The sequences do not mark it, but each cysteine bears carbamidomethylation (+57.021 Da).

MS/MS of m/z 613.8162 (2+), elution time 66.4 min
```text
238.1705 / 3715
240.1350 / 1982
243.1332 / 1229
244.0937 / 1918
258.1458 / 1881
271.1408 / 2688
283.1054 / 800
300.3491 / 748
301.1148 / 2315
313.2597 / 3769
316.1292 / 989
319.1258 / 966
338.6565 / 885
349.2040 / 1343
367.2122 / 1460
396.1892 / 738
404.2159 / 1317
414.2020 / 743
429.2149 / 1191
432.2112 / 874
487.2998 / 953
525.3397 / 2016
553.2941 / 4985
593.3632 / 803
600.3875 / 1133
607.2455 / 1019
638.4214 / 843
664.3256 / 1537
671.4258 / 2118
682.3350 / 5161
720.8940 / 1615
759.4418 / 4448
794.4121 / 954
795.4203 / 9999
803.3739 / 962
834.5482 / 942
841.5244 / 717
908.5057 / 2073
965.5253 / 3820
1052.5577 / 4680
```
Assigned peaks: {"238.1705": "y2", "367.2122": "y3", "553.2941": "y4", "682.3350": "y5", "795.4203": "y6", "908.5057": "y7", "965.5253": "y8", "1052.5577": "y9", "319.1258": "b4", "432.2112": "b5", "349.2040": "y3-H2O", "664.3256": "y5-H2O", "244.0937": "b3-H2O", "301.1148": "b4-H2O", "414.2020": "b5-H2O", "404.2159": "a5", "240.1350": "internal SGL-H2O", "243.1332": "internal LE", "258.1458": "internal SGL", "316.1292": "internal EW", "429.2149": "internal LEW"}
Peptide call: SSSGLLEWESK[Label:2H(4)]
Match confidence: firm
Other possibilities: none close
Modifications: a SILAC label on K11; Theoretical neutral mass: 1225.6128 Da; Intensity explained: 66%; Taxon: Homo sapiens; Order not shown by the fragments: S10-K11

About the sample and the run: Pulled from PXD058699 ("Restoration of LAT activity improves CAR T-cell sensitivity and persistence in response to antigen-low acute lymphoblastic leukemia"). Sampled organism(s): Homo sapiens. Experimental condition: strain: Jurkat (CD22BBz CAR clone) co-incubated with NALM6; material: cells; time: 15 min co-incubation; extract: phosphopeptides (TiO2 and Fe-NTA enrichment); fraction: high pH fraction 11. Protein cleavage by trypsin. Acquisition details: instrument Q Exactive HF-X, fragmentation HCD.